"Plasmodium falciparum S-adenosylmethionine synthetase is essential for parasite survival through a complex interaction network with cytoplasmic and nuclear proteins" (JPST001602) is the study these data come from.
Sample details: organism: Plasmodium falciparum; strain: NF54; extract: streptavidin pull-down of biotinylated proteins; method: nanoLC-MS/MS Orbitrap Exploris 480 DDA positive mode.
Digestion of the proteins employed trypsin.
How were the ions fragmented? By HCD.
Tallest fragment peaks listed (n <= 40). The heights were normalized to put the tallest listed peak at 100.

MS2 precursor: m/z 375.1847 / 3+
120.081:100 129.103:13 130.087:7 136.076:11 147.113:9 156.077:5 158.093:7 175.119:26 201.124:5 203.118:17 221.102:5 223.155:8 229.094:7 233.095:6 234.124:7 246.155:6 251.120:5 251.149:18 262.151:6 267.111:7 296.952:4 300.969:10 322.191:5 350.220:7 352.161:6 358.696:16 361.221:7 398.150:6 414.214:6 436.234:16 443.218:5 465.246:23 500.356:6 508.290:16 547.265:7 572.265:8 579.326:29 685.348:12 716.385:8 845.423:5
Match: FMEHAFVSR
ID confidence: firm
Not ruled out: nothing close
Chemical formula: C51H74N14O13S
Calculated monoisotopic mass: 1122.5280 Da
Precursor mass error: +3.8 ppm
Bonds covered: 7 of 8
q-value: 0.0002
Measured neutral mass: 1122.532 Da
Interpreted peaks: y1 (175.119); y2 (262.151); y3 (361.221); y4 (508.290); y5 (579.326); y6 (716.385); y6^2+ (358.696); y7 (845.423); y1-17 (158.093); y7-18^2+ (414.214); a2 (251.120); EH internal (267.111); MEH internal (398.150); imm. F (120.081)